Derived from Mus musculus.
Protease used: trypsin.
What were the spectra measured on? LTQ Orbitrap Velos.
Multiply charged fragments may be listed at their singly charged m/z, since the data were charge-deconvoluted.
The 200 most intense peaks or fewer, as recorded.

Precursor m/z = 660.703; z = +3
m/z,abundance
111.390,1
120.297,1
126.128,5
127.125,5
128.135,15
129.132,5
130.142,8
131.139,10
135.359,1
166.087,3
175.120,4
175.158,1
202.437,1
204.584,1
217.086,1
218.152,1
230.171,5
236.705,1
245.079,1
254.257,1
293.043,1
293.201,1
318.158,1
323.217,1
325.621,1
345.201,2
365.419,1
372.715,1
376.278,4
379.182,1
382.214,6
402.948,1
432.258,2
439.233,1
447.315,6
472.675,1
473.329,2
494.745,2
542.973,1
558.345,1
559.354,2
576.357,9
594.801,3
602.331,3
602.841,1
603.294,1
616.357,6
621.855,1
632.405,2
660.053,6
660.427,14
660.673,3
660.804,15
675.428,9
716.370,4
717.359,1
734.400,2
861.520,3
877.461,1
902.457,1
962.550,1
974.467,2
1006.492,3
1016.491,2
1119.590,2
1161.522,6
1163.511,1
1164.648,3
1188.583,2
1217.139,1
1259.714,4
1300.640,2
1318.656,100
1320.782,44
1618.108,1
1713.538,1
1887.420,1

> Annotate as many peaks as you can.
reporter at 128.14, reporter at 131.14, y3 at 576.36, y4 at 675.43, reporter at 130.14, y2 at 447.32, reporter at 127.13, reporter at 129.13, reporter at 126.13, whole tag at 230.17, y1 at 376.28, y6 at 861.52, b7 at 1006.49, b9-H2O++ at 594.80, b7-H2O++ at 494.75, b9-H2O at 1188.58, b8 at 1119.59, b6 at 877.46, y3-H2O at 558.35, b5-H2O++ at 372.72, b6++ at 439.23

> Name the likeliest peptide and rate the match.
SK(tmt)DTTDELSVVEAK(tmt)
Confidence: 99%

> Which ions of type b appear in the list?
b6, b7 and b8.

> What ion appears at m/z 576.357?
Peak at m/z 576.357, assigned y3: the last 3 residues (EAK), charge 1+.

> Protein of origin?
Gap junction gamma-3 protein (Gjc3, Q921C1), residues 253 to 266 (shared; other genes: 1).

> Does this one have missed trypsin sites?
Missed cleavages: 1; C-terminal to K2.